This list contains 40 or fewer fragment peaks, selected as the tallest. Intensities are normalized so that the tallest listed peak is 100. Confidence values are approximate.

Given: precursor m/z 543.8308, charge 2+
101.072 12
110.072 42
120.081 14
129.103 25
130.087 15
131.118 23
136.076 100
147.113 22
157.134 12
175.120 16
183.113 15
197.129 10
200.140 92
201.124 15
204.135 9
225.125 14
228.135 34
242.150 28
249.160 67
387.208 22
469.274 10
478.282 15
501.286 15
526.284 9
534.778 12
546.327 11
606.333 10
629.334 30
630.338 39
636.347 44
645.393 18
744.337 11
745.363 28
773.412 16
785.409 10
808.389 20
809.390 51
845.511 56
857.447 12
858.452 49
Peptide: IQTVVQVATK
Assignment confidence: moderate
Neutral mass: 1085.647 Da
Assignments:
147.11	y1
546.33	y5
645.39	y6
845.51	y8
242.15	b2
129.10	y1-H2O
130.09	y1-NH3
478.28	y9-H2O^2
225.13	b2-NH3
101.07	immonium Q

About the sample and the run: Digestion was done with trypsin. The spectra were recorded with HCD fragmentation.